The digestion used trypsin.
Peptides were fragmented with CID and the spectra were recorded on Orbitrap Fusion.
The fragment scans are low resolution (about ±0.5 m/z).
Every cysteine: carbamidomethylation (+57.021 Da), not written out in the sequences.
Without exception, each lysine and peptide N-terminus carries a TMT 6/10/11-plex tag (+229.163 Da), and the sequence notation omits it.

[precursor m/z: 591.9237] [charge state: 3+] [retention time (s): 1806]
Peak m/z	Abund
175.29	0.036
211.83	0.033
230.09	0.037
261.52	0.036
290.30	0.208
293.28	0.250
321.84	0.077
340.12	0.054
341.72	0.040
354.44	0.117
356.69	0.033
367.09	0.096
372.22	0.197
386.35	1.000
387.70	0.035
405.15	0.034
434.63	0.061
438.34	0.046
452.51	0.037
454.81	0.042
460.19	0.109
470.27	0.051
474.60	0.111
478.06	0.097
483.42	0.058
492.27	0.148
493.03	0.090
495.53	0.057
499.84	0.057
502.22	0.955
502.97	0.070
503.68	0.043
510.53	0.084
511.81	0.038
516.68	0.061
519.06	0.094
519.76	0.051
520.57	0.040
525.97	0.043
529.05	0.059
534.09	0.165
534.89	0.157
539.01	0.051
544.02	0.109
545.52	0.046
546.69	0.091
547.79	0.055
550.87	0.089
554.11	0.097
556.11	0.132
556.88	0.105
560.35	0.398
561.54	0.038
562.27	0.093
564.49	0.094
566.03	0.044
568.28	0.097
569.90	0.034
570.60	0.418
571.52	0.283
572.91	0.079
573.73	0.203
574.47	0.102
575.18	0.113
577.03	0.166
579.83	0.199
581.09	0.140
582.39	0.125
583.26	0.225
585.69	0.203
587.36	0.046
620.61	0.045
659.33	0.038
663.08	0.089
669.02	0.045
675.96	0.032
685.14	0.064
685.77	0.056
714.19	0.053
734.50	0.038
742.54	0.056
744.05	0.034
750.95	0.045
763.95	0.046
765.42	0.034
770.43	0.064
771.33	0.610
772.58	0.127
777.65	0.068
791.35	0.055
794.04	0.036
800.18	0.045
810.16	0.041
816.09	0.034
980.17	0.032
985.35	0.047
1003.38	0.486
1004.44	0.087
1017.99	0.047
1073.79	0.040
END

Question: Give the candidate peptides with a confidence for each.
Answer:
1. HAM[Oxidation]GEPDGAEEDDR | secure, 99%

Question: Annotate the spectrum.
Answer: 290.30 y2+, 405.15 y3+, 534.09 y4+, 663.08 y5+, 1003.38 y9+, 502.22 y9++, 367.09 b1+, 438.34 b2+, 293.28 b3++, 771.33 b5+, 386.35 b5++, 492.27 b7++, 556.11 b9++, 1004.44 y9+ isotope

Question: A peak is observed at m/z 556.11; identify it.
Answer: The peak at m/z 556.11 comes from b9++, that is, the first 9 residues (HAMGEPDGA), charge 2+.